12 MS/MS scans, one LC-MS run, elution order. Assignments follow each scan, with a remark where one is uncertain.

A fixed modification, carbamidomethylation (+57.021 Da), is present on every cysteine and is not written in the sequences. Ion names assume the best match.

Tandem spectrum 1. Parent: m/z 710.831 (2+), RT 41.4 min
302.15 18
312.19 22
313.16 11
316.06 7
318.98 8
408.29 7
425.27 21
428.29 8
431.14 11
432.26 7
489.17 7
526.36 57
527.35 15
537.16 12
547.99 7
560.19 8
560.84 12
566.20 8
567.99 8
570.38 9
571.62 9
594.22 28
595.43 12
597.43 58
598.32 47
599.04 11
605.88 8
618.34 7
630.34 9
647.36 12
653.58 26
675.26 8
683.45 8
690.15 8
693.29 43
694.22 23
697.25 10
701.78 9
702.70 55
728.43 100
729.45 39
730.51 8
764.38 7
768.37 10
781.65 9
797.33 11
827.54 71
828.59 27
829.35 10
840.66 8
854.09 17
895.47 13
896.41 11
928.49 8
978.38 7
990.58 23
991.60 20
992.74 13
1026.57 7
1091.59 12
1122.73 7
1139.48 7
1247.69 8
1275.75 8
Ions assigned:
312.19  y2 +HR
425.27  y3 +I
526.36  y4 +T
597.43  y5 +A
728.43  y6 +M
827.54  y7 +V
990.58  y8 +Y
653.58  y11^2+ +GEE
302.15  b3 +DGE
431.14  b4 +E
594.22  b5 +Y
693.29  b6 +V
895.47  b8 +MA
408.29  y3-NH3
675.26  b6-H2O
978.38  b9-H2O
1091.59  b10-H2O
566.20  a5
701.78  prec-H2O^2+
702.70  prec-NH3^2+
527.35  y4 13C
694.22  b6 13C
729.45  y6 13C
828.59  y7 13C
Rank 1: DGEEYVMATIHR, 0.99
Elemental formula: C60H93N17O21S; Order not fixed by the main ion series: G2-E3, H11-R12

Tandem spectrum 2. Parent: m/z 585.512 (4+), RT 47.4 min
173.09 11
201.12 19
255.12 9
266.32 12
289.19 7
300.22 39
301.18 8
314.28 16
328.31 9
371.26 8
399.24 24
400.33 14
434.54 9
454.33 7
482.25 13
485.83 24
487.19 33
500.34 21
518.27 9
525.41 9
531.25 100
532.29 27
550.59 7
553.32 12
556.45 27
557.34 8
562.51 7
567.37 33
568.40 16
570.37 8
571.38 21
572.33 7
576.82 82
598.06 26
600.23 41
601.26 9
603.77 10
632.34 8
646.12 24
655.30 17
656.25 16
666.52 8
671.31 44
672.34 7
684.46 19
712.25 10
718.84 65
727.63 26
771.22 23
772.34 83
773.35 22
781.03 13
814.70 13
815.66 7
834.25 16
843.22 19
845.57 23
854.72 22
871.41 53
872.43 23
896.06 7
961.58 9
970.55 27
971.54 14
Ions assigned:
531.25  y5
266.32  y5^2+
632.34  y6 +T
646.12  y11^2+
727.63  y12^2+ +Y
814.70  y14^2+ +SS
843.22  y15^2+ +G
562.51  y15^3+
655.30  b6
328.31  b6^2+
712.25  b7 +G
525.41  b10^2+ +SSY
781.03  b14^2+
854.72  b15^2+ +F
603.77  b16^3+ +T
845.57  b15-H2O^2+
896.06  b16-H2O^2+
771.22  y13^2+ or a8
532.29  y5 13C
Rank 1: SDHSEVGSSYIHFNFTPDGDK, 0.99
Elemental formula: C102H143N27O37; Order not fixed by the main ion series: S1-V6, I11-N14, P17-K21

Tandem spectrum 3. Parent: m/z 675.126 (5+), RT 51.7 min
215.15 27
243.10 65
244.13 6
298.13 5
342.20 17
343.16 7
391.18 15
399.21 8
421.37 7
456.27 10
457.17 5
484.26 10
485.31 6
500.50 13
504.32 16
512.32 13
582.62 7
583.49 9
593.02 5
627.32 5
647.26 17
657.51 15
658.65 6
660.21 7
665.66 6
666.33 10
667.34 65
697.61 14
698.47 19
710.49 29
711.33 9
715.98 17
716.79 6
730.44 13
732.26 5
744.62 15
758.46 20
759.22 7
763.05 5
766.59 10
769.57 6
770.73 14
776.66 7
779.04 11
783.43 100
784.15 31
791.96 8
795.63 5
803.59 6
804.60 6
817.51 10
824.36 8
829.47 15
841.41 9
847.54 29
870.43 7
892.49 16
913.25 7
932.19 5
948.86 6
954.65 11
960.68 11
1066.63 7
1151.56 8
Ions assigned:
500.50  y8^2+
710.49  y12^2+
803.59  y14^2+ +SV
779.04  y20^3+
243.10  b2 +LE
342.20  b3 +V
399.21  b4 +G
512.32  b5 +L
583.49  b6 +A
698.47  b7 +D
791.96  b22^3+
215.15  a2
484.26  a5
817.51  b15-H2O^2+ or y21^3+
Rank 1: LEVGLADPQDEHPHIDSVTGVYPHADFQER, 0.99
Elemental formula: C148H219N41O50; Source protein: NADH-quinone oxidoreductase subunit C (nuoC, U1GDX5); Species: Cutibacterium granulosum; Order not fixed by the main ion series: L1-E2, P8-D10, E11-D16, S17-V18, T19-Y22, P23-R30

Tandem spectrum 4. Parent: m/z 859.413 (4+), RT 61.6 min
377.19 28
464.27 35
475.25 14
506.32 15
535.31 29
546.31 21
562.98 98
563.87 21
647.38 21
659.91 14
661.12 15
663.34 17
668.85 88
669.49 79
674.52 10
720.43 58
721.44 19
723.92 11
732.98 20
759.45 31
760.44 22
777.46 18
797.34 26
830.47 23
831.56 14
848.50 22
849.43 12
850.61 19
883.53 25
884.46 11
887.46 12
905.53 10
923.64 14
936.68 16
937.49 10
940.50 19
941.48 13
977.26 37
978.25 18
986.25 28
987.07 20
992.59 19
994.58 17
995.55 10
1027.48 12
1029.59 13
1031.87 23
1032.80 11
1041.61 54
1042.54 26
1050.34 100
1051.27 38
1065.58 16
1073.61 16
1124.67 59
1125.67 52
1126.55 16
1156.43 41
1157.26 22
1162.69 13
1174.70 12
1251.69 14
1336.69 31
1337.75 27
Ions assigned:
377.19  y3 +AMR
464.27  y4 +S
535.31  y5 +A
663.34  y6 +Q
720.43  y7 +G
883.53  y8 +Y
940.50  y9 +G
1027.48  y10 +S
1124.67  y11 +P
562.98  y11^2+
1336.69  y13 +PD
668.85  y13^2+
732.98  y14^2+ +Q
506.32  b5
777.46  b8 +GTL
848.50  b9 +A
905.53  b10 +G
992.59  b11 +S
1162.69  b13 +GI
936.68  b20^2+
986.25  b21^2+ +V
1050.34  b22^2+ +Q
1156.43  b24^2+ +PD
759.45  b8-H2O
830.47  b9-H2O
887.46  b10-H2O or y17-H2O^2+
977.26  y30^3+ or b21-H2O^2+
721.44  y7 13C
831.56  b9-H2O 13C
849.43  b9 13C
884.46  y8 13C
941.48  y9 13C
1125.67  y11 13C
1337.75  y13 13C
Rank 1: GATIYGTLAGSGISADAHDIVQPDPSGYGQASAMR, 0.99
Elemental formula: C146H228N42O52S; Order not fixed by the main ion series: G1-Y5, G6-L8, G12-I13, S14-I20, P23-D24, A33-R35

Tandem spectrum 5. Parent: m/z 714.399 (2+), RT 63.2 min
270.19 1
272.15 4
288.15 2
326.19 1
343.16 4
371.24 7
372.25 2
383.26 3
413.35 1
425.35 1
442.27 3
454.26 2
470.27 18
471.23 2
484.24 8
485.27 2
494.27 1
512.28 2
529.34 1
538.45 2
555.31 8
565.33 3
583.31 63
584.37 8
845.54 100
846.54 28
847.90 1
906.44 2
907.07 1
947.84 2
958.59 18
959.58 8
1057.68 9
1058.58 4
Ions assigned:
845.54  y7
958.59  y8 +I
1057.68  y9 +V
272.15  b3 +AEA
371.24  b4 +V
470.27  b5 +V
583.31  b6 +I
565.33  b6-H2O
343.16  a4
442.27  a5
555.31  a6
372.25  b4 13C
471.23  b5 13C
584.37  b6 13C
846.54  y7 13C
959.58  y8 13C
1058.58  y9 13C
Rank 1: AEAVVIPPFTDIR, 0.90
Elemental formula: C66H106N16O19; Source protein: Triosephosphate isomerase (tpiA, U1GGV1); Species: Cutibacterium granulosum; Order not fixed by the main ion series: A1-A3, P7-R13

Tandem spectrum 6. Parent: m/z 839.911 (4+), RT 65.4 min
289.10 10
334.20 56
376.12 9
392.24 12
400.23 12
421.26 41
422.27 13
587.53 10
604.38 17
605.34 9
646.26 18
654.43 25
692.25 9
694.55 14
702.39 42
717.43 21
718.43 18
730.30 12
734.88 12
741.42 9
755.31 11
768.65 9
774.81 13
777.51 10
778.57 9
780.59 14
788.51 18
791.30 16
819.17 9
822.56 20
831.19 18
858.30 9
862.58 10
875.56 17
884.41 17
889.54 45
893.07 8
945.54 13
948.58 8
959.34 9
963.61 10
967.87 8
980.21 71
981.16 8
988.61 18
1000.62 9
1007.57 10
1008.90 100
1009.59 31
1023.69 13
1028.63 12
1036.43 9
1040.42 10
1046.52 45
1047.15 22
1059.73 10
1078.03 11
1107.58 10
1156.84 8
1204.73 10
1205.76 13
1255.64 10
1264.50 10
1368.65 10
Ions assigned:
654.43  y6
1107.58  y19^2+
1008.90  y26^3+
1046.52  y27^3+ +L
334.20  b3 +GYL
421.26  b4 +S
1028.63  b9
1009.59  y9-H2O
1368.65  b12-H2O
893.07  b15-H2O^2+ or y23^3+
422.27  b4 13C
Rank 1: GYLSPYM[Oxidation]VTDQDRMEAVIEDPYILIHSGK, 0.75 / GYLSPYMVTDQDRM[Oxidation]EAVIEDPYILIHSGK, 0.10
Localization is not certain.

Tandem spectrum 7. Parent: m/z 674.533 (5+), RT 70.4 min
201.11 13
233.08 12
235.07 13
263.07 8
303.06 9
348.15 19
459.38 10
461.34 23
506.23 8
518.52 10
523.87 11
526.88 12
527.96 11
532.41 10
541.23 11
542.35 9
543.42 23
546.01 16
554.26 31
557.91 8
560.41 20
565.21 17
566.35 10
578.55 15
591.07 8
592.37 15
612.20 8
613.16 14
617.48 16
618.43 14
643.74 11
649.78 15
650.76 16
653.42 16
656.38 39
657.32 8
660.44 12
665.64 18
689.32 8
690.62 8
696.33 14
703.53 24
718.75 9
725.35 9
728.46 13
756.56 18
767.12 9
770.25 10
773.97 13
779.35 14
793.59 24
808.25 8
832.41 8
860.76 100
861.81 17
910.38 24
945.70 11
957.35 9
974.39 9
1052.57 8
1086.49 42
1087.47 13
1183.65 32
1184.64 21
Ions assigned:
808.25  y7
1052.57  y9 +DE
526.88  y9^2+
860.76  y14^2+
910.38  y15^2+ +V
974.39  y16^2+ +Q
201.11  b2 +SL
348.15  b3 +F
461.34  b4 +L
560.41  b5 +V
617.48  b6 +G
656.38  b7-H2O
767.12  b15-H2O^2+
532.41  a5
657.32  b7-H2O 13C
Rank 1: SLFLVGGPHDASLQQVYDEFIDEARPHGDR, 0.90
Elemental formula: C149H222N42O48; Source protein: Peptidase family S51 (H641_02633, U1FDI0); Species: Cutibacterium granulosum; Order not fixed by the main ion series: S1-L2, G7-Q14, Y17-I21, D22-E23, A24-R30

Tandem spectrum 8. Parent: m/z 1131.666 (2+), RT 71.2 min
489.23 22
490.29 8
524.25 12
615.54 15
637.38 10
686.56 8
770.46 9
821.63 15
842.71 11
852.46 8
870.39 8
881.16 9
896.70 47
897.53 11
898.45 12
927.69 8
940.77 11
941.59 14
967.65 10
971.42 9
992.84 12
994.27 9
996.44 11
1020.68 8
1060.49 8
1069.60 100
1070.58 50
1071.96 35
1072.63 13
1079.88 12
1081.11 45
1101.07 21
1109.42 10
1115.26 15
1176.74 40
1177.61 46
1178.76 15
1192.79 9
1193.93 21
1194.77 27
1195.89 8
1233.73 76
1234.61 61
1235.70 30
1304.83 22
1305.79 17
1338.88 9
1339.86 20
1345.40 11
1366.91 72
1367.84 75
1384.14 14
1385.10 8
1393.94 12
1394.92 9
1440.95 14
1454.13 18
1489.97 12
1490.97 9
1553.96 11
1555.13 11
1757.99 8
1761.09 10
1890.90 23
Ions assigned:
615.54  y5
686.56  y6 +A
896.70  y8 +PL
1193.93  y11 +PSI
1393.94  y13 +AE
770.46  b6
940.77  b8 +VA
1069.60  b9 +E
1366.91  b12 +PSI
1761.09  b16
881.16  b16^2+
992.84  y9-NH3
1079.88  y10-NH3
1304.83  y12-H2O
971.42  y18-H2O^2+
852.46  b7-NH3
1338.88  a12
897.53  y8 13C
1070.58  b9 13C
1305.79  y12-H2O 13C
1367.84  b12 13C
1394.92  y13 13C
Rank 1: RFQPIQVAEPSIPLAIEILK, 0.90
Elemental formula: C106H176N26O28; Order not fixed by the main ion series: R1-Q6, P10-I12, P13-L14, E17-K20

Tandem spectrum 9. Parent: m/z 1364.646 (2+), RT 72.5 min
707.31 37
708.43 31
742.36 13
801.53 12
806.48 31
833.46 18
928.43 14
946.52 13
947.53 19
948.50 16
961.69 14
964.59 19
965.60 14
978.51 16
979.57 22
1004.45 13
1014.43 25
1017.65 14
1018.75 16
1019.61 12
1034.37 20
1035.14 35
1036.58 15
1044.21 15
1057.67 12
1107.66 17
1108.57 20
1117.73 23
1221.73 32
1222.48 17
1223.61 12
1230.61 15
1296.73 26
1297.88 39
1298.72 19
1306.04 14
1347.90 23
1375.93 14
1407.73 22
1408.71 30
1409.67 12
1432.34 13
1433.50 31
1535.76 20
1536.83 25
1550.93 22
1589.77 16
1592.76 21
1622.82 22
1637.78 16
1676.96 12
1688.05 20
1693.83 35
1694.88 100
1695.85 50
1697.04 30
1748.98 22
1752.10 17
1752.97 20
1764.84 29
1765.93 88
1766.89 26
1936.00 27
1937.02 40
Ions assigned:
707.31  y6
806.48  y7 +V
978.51  y9 +GD
1107.66  y10 +E
1221.73  y11 +N
1407.73  y12 +W
1535.76  y13 +Q
1693.83  y15 +GT
1764.84  y16 +A
964.59  b9
833.46  b8-H2O
946.52  b9-H2O
1017.65  b10-H2O
965.60  b9 13C
Rank 1: GYLTMVEGLAGTQWNEGDVSCSVVR, 0.90
Elemental formula: C116H182N32O40S2; Order not fixed by the main ion series: G1-L9, G11-T12, G17-D18, S20-R25

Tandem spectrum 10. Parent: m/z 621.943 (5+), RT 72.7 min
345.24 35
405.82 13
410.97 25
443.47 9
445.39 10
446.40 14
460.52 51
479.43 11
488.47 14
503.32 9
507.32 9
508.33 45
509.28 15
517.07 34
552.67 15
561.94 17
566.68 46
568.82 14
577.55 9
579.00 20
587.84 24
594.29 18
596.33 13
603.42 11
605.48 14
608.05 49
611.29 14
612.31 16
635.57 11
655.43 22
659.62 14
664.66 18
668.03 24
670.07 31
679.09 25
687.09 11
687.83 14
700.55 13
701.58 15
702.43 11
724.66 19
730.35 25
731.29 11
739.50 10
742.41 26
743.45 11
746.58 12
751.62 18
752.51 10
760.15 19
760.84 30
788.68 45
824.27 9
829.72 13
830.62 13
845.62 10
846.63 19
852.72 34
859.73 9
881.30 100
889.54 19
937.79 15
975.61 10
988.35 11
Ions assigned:
788.68  y14^2+
824.27  y15^2+ +A
852.72  y16^2+ +G
881.30  y17^2+ +G
937.79  y18^2+ +L
988.35  y19^2+ +T
410.97  b7^2+
460.52  b8^2+ +V
517.07  b9^2+ +L
566.68  b10^2+ +V
Rank 1: RLHGIENVLVTLGGAGALLVTEHDAWHAR, 0.99
Elemental formula: C138H221N43O39; Order not fixed by the main ion series: R1-N7, G16-R29

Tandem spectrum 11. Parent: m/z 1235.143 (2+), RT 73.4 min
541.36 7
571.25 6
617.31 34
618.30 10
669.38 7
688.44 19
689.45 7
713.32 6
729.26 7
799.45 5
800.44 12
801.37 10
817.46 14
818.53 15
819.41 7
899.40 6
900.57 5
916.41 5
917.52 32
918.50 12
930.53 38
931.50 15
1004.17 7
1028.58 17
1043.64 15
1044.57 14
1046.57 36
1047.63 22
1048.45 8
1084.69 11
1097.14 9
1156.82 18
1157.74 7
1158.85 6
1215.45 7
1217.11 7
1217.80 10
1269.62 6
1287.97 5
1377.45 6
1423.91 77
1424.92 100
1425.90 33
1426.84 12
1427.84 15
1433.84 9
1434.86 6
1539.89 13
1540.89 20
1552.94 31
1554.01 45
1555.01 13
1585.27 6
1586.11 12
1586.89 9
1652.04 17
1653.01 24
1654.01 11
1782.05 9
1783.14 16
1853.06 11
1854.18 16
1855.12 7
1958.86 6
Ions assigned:
617.31  y6
688.44  y7 +A
817.46  y8 +E
930.53  y9 +I
1043.64  y10 +I
1156.82  y11 +L
1423.91  y14 +PGL
1552.94  y15 +E
1652.04  y16 +V
1783.14  y17 +M
818.53  b9
917.52  b10 +V
1046.57  b11 +E
1426.84  b15
1539.89  b16 +I
1653.01  b17 +I
1782.05  b18 +E
1853.06  b19 +A
799.45  y8-H2O
669.38  b8-H2O
899.40  b10-H2O
1028.58  b11-H2O
800.44  b9-H2O or y8-NH3
618.30  y6 13C
689.45  y7 13C
819.41  b9 13C
918.50  b10 13C
931.50  y9 13C
1047.63  b11 13C
1157.74  y11 13C
1654.01  b17 13C
Rank 1: AAVEAASSMVEPGLLIIEAPMGQGK, 0.90
Elemental formula: C107H181N27O35S2; Order not fixed by the main ion series: A1-S8, P12-L14, P20-K25

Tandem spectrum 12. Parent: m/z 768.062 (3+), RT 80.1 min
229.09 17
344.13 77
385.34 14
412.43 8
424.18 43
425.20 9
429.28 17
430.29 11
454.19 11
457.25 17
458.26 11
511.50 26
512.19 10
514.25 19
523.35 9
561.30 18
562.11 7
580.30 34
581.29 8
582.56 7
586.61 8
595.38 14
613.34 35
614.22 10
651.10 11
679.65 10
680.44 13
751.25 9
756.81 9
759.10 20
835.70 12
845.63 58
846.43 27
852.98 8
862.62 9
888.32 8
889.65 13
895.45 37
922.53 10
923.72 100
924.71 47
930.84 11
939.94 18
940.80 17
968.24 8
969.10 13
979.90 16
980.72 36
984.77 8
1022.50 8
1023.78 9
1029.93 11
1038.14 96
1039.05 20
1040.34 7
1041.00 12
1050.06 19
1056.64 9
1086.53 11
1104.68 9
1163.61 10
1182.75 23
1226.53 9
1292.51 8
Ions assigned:
586.61  y11^2+
651.10  y12^2+ +Q
845.63  y15^2+ +YLL
895.45  y16^2+ +V
923.72  y17^2+ +G
979.90  y18^2+ +L
229.09  b2 +DL
344.13  b3 +D
457.25  b4 +L
514.25  b5 +G
613.34  b6 +V
1050.06  b19^2+
595.38  b6-H2O
1041.00  b19-H2O^2+
429.28  a4
614.22  b6 13C
Rank 1: DLDLGVYLLQETDSHGKVDGK, 0.90
Elemental formula: C100H160N26O36; Source protein: Uncharacterized protein (L860_00850, A0A9X5LUT5); Species: Cutibacterium granulosum; Order not fixed by the main ion series: D1-L2, Y7-L9, E11-D19, G20-K21

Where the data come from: Sample source (organism): Cutibacterium granulosum DSM 20700. Enzyme: trypsin. The spectra come from Orbitrap Fusion Lumos, and fragmentation was by CID. Low-resolution MS/MS; allow 0.5 m/z on fragment masses.